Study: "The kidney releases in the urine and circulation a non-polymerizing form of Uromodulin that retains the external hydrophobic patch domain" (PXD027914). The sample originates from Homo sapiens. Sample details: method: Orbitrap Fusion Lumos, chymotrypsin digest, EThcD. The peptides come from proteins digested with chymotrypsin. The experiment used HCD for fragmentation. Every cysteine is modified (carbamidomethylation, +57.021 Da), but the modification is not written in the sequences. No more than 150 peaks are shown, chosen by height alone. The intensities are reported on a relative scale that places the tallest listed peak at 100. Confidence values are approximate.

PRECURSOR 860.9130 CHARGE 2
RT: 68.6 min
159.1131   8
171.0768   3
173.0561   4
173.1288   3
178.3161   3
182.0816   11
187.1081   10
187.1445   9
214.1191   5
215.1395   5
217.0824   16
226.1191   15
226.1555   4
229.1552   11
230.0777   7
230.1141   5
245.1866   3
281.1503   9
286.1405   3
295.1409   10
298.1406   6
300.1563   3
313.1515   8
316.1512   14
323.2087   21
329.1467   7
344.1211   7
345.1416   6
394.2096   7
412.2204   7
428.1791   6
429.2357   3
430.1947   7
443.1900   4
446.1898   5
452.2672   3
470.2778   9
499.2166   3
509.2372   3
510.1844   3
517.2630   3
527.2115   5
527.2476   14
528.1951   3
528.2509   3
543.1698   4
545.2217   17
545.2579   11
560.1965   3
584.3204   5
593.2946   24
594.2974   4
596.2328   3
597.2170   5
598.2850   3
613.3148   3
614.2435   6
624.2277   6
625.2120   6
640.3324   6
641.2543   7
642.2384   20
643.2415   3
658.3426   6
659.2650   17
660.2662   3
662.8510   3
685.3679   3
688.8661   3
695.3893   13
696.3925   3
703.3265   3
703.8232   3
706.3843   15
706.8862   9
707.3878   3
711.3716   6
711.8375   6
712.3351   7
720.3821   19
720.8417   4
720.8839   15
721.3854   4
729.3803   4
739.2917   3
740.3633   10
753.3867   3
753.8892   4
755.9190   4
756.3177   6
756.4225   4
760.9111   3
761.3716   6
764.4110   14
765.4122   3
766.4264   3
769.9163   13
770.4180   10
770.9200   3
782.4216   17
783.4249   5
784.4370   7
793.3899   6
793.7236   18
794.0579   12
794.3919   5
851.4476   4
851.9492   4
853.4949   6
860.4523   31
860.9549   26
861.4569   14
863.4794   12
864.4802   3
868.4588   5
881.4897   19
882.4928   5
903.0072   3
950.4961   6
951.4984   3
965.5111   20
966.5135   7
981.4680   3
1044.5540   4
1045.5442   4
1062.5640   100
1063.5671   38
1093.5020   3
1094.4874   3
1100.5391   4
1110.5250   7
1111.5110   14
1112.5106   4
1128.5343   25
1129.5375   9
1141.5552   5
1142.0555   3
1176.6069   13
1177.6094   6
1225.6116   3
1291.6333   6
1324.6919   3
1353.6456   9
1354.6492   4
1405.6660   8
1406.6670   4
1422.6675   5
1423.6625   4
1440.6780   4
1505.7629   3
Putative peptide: TDVNDNPPKFPQSVY
Match confidence: very high, 99%
Next best: -
Chemical formula: C77H113N19O26 | Theoretical neutral mass: 1719.8104 Da | Precursor mass error: +0.6 ppm | Matched intensity: 54% | Bonds covered: 12 of 14 | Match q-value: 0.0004 | Protein match: Cadherin-11 (CDH11, P55287) | Taxon: Homo sapiens | Precursor neutral mass: 1719.811 Da | Stretches of unproven order: T1-D2, P11-Q12
What each peak is: y1 182.08 | y2 281.15 | y5 593.29 | y6 740.36 | y7 868.46 | y8 965.51 | y9 1062.56 | y10 1176.61 | y11 1291.63 | y12 1405.67 | b2 217.08 | b3 316.15 | b4 430.19 | b5 545.22 | b6 659.27 | b7 756.32 | b9 981.47 | b10 1128.53 | b12 1353.65 | b13 1440.68 | b13 2+ 720.84 | y9-H2O 1044.55 | y9-NH3 1045.54 | b3-H2O 298.14 | b5-H2O 527.21 | b5-NH3 528.20 | b6-H2O 641.25 | b6-NH3 642.24 | b7-NH3 739.29 | b10-H2O 1110.53 | b10-NH3 1111.51 | b13-H2O 1422.67 | b13-H2O 2+ 711.84 | b13-NH3 2+ 712.34 | b14-H2O 2+ 761.37 | a10 1100.54 | internal-SV-CO 159.11 | internal-SV 187.11 | internal-VN 214.12 | internal-PQ 226.12 | internal-PK 226.16 | internal-ND 230.08 | internal-PQS-H2O 295.14 | internal-PQS 313.15 | internal-PPK 323.21 | internal-DVN 329.15 | internal-NDN 344.12 | internal-PQSV 412.22 | internal-VNDN 443.19 | internal-PPKF 470.28 | internal-PKFPQS 685.37 | internal-PPKFPQ 695.39 | y5 isotope 594.30 | b6-NH3 isotope 643.24 | b6 isotope 660.27 | internal-PPKFPQ isotope 696.39 | y8 isotope 966.51 | y9 isotope 1063.57 | b10-NH3 isotope 1112.51 | b10 isotope 1129.54 | y10 isotope 1177.61 | b12 isotope 1354.65 | y12 isotope 1406.67 | b13-H2O isotope 1423.66